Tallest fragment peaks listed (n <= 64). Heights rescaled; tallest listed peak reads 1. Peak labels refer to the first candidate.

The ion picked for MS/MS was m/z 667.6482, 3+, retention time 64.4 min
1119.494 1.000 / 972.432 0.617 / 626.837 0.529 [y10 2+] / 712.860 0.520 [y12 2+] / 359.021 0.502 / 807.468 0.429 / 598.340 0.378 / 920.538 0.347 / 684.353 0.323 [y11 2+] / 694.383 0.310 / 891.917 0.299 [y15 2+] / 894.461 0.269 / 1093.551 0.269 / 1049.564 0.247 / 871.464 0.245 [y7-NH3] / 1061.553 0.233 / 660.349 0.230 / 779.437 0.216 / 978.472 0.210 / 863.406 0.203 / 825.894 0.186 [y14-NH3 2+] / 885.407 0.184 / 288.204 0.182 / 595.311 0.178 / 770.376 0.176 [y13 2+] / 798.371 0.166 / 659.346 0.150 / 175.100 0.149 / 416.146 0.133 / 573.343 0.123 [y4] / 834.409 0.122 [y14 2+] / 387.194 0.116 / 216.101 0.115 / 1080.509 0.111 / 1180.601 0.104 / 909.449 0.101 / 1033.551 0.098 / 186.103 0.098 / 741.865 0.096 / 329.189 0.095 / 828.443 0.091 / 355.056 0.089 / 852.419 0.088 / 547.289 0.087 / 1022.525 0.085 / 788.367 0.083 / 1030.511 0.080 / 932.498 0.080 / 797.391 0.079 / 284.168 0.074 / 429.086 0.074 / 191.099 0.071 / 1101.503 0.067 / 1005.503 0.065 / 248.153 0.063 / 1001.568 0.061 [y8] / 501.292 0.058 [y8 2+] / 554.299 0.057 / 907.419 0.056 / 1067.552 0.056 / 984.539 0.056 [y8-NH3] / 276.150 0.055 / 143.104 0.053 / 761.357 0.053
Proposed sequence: AFDQDGDGH[+57.0215]ITVDELRR
Certainty: likely, 75%
Measured neutral mass: 1999.923 Da

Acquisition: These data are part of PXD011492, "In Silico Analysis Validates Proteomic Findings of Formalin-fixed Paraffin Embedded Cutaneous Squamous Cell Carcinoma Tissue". Source species: Homo sapiens. The sample: material: skin tissue, formalin-fixed paraffin-embedded, laser-capture microdissected; clinical group: cutaneous squamous cell carcinoma tumor. The digestion used trypsin. Analysis was carried out on LTQ Orbitrap.